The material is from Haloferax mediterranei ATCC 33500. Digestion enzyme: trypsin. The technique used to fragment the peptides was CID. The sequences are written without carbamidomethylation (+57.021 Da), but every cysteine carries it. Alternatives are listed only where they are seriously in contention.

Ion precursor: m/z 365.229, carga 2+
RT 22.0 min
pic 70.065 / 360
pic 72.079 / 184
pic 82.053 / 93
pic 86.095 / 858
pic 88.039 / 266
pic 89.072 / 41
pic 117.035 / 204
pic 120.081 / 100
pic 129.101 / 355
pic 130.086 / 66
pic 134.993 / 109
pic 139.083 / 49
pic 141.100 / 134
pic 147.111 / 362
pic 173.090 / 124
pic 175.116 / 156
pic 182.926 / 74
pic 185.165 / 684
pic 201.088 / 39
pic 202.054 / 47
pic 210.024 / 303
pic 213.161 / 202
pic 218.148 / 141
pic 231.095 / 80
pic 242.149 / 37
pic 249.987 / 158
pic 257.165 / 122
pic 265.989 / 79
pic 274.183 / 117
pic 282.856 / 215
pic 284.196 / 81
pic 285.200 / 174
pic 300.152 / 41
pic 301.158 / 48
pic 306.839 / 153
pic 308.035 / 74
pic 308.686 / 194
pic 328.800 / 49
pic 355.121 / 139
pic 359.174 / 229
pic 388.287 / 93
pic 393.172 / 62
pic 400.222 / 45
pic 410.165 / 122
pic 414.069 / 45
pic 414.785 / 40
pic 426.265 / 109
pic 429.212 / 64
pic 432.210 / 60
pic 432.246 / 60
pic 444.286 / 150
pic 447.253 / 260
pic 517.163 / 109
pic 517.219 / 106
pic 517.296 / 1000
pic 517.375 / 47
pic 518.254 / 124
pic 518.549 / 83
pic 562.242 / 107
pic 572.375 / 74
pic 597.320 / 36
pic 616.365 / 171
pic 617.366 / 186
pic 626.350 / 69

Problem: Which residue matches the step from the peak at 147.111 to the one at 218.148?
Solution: Subtraction gives 71.037, which matches the residue mass of alanine (A) (71.037).

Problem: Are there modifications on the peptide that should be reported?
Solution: No modification to report.

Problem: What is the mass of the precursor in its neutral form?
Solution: 728.443 Da, from (m/z − 1.00728) × 2.

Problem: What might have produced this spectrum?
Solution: {"LVAEVAK": "very likely"}

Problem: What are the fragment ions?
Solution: 147.111 (y1), 218.148 (y2), 517.296 (y5), 616.365 (y6), 308.686 (y6^2), 213.161 (b2), 284.196 (b3), 129.101 (y1-H2O), 130.086 (y1-NH3), 185.165 (a2), 300.152 (internal VAE), 72.079 (V immonium), 86.095 (L/I immonium)

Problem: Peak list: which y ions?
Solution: y1, y2, y5 and y6.

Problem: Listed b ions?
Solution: b2 and b3.